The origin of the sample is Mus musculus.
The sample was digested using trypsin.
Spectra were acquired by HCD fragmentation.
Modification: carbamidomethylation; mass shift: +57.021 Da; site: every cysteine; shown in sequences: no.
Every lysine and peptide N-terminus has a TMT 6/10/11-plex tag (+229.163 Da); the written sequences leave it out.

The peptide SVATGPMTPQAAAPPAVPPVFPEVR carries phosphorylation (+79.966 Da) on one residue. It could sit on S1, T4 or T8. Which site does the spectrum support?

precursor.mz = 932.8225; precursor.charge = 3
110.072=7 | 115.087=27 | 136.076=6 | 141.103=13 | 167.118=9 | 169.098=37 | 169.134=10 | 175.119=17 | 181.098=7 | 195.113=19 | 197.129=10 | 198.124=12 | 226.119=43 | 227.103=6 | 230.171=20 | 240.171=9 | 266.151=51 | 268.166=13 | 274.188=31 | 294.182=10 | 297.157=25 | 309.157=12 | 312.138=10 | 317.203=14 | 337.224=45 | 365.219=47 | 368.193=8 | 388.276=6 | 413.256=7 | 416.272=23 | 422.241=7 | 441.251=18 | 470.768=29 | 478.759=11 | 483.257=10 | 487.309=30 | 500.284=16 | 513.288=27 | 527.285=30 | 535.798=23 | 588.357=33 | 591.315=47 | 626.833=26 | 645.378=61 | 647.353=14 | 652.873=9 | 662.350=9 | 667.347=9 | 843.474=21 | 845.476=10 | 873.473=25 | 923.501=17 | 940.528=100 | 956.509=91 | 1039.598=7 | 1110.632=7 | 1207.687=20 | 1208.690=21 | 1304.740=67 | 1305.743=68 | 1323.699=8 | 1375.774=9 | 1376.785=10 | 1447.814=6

The site is T8: SVATGPMT(+79.97)PQAAAPPAVPPVFPEVR. b4 at 588.357, b5 at 645.378 and b7 at 873.473 will fit T8 but will not fit T4. Modification at T8 explains b3 at 487.309, b4 at 588.357 and b5 at 645.378; modification at S1 does not.

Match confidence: near certain, 99%
Marked peaks: 175.119 y1, 274.188 y2, 500.284 y4, 647.353 y5, 843.474 y7, 422.241 y7++, 940.528 y8, 470.768 y8++, 1039.598 y9, 1110.632 y10, 1207.687 y11, 1304.740 y12, 652.873 y12++, 1375.774 y13, 317.203 b1, 416.272 b2, 487.309 b3, 588.357 b4, 645.378 b5, 873.473 b7, 483.257 y4-NH3, 923.501 y8-NH3, 956.509 b8-H3PO4, 1323.699 b12-H3PO4, 388.276 a2, 845.476 a7, 141.103 internal-AP-CO, 167.118 internal-PP-CO, 169.098 internal-AP, 169.134 internal-VP-CO, 195.113 internal-PP, 197.129 internal-VP, 198.124 internal-PQ-CO, 226.119 internal-PQ, 227.103 internal-PE, 266.151 internal-APP, 268.166 internal-PAV, 294.182 internal-VPP, 297.157 internal-PQA, 365.219 internal-PPAV, 368.193 internal-PQAA, 441.251 internal-PPVF, 667.347 internal-PPVFPE, 230.171 cleaved tag, 1208.690 y11 isotope, 1305.743 y12 isotope, 1376.785 y13 isotope